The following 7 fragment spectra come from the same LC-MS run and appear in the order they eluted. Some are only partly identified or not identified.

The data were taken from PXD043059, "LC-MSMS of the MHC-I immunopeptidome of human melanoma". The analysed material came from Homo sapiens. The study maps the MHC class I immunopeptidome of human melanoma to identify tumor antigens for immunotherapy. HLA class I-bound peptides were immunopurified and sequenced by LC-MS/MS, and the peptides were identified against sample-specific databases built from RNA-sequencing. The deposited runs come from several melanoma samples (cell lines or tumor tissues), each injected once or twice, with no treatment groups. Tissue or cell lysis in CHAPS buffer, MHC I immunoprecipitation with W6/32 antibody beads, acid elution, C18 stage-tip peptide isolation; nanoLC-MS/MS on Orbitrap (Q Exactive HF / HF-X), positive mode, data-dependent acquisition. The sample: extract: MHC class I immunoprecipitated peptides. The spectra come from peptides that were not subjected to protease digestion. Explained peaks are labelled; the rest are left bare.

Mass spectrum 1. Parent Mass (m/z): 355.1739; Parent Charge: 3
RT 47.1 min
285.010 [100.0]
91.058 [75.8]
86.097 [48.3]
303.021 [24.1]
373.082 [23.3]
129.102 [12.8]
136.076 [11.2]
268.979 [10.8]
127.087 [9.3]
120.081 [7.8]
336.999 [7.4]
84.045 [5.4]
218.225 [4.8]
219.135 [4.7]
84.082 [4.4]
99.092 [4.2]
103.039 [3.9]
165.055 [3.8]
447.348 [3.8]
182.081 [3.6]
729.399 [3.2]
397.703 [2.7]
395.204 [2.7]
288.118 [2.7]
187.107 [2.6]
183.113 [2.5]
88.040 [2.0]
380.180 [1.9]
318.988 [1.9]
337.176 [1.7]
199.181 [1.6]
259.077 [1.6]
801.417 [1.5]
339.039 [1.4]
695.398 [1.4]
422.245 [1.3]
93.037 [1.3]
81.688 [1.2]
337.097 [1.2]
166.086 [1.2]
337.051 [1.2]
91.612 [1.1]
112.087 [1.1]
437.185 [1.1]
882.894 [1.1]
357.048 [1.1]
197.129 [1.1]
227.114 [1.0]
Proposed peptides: none found

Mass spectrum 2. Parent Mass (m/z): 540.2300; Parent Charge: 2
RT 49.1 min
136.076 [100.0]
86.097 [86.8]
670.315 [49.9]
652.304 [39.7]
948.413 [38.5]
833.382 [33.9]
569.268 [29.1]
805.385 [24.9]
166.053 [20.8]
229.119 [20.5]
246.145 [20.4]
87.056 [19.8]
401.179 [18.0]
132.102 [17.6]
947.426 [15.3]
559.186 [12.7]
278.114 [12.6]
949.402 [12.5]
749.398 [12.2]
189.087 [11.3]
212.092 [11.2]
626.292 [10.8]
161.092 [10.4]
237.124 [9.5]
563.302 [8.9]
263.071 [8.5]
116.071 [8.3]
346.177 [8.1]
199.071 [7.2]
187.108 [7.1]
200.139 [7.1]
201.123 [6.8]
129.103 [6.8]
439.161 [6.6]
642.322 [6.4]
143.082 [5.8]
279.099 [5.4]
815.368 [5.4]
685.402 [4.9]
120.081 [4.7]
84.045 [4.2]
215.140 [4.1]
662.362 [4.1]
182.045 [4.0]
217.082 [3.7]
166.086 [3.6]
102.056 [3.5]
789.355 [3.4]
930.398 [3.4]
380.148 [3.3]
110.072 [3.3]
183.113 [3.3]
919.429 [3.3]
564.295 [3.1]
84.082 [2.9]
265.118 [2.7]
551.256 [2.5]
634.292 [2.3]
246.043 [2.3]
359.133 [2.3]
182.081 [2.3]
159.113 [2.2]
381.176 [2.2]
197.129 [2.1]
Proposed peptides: no reliable match

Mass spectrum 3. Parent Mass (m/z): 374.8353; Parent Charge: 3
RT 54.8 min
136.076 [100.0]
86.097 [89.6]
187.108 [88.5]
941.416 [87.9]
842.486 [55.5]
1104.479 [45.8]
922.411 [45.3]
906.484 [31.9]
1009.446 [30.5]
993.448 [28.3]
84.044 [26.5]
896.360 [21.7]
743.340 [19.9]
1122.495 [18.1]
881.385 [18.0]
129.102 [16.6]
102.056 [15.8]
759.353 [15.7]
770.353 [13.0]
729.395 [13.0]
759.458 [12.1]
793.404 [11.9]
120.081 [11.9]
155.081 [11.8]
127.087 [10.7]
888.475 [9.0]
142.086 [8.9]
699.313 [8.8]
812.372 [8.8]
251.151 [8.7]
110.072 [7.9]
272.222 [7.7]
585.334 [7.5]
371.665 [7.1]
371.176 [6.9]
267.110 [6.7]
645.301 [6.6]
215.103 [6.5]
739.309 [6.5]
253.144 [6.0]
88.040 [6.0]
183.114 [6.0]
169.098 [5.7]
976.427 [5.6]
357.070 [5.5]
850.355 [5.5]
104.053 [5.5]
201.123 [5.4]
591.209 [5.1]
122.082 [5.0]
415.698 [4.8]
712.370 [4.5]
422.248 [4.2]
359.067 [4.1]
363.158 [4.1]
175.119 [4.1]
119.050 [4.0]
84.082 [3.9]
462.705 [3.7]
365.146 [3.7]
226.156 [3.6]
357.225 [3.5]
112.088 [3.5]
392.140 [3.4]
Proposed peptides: no peptide assigned

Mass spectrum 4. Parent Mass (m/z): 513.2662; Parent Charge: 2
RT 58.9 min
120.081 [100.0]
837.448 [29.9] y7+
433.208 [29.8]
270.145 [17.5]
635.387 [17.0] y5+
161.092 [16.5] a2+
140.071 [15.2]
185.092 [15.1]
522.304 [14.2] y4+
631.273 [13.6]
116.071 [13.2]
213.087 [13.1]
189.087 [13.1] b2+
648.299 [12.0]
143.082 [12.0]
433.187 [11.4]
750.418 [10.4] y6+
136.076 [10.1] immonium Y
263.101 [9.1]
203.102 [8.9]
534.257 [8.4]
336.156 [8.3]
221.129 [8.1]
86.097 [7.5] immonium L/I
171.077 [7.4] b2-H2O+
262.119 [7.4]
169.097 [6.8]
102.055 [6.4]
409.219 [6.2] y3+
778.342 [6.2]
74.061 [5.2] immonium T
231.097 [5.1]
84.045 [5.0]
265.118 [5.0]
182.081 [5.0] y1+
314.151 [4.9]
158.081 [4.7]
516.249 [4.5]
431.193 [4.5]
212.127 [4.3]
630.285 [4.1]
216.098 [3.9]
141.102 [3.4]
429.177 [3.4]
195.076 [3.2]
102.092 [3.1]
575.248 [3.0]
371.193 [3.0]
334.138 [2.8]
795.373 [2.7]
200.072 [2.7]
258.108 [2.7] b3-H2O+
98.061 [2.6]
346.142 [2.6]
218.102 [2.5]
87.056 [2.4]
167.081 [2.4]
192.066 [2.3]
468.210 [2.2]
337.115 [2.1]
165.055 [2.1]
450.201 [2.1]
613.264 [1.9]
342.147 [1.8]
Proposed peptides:
- STSDLIRAY: secure
Modified residues: none
Mass error: -1.0 ppm
Explained intensity: 26%
Order not fixed by the main ion series: S1-T2, R7-A8

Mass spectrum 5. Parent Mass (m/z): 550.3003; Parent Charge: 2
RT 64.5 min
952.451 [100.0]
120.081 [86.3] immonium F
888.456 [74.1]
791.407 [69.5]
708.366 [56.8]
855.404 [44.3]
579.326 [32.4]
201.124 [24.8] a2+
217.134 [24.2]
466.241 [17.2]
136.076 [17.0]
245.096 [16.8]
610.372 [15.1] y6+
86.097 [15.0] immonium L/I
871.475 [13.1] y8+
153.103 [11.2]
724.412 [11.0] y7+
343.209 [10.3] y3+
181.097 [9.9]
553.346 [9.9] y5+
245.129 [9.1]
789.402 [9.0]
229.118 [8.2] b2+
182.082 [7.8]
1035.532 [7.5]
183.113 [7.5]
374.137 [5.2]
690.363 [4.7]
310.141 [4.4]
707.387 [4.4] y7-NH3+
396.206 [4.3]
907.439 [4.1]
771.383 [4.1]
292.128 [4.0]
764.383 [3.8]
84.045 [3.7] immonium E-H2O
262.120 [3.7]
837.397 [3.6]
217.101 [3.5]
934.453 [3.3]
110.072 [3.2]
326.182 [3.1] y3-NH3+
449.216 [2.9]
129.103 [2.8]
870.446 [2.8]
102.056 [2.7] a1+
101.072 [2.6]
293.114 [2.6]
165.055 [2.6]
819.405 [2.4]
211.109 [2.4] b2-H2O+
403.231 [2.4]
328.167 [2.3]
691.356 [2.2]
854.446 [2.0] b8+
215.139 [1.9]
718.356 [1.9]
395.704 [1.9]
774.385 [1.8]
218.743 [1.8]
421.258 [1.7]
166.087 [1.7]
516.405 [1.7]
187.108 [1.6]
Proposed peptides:
- EVFNGPLPRA: probable
Modified residues: none
Mass error: +3.5 ppm
Explained intensity: 26%
Order not fixed by the main ion series: E1-V2, P6-L7, R9-A10

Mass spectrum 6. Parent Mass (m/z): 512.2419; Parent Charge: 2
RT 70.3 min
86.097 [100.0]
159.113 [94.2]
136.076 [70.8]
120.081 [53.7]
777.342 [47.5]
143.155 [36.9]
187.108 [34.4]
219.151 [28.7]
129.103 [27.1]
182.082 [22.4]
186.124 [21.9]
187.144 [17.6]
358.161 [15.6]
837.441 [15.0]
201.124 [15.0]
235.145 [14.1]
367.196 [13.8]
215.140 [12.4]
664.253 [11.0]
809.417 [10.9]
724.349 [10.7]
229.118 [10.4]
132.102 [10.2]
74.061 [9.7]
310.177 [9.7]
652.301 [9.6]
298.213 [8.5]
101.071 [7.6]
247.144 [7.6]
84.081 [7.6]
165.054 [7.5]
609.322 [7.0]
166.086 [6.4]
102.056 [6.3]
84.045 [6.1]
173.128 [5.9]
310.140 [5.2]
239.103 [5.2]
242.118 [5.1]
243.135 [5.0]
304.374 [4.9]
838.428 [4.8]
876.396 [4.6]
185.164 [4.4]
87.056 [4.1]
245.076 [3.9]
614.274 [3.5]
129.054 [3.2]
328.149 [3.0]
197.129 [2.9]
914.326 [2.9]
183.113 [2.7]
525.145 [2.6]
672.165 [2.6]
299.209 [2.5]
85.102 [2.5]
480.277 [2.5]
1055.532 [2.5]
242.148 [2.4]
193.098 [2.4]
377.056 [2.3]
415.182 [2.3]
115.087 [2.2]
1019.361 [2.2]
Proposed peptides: none found

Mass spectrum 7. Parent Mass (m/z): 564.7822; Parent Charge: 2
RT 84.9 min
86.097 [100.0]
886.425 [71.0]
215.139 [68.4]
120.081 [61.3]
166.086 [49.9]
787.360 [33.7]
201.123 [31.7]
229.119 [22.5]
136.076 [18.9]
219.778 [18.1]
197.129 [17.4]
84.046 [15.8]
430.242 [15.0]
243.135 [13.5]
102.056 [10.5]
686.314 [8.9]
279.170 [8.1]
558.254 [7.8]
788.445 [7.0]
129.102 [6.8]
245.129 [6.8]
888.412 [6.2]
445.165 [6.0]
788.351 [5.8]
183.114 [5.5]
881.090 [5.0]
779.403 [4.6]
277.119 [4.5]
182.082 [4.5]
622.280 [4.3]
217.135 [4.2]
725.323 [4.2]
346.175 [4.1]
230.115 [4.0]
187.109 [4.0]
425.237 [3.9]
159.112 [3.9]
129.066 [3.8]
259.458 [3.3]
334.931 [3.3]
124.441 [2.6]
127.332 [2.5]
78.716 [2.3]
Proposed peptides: none found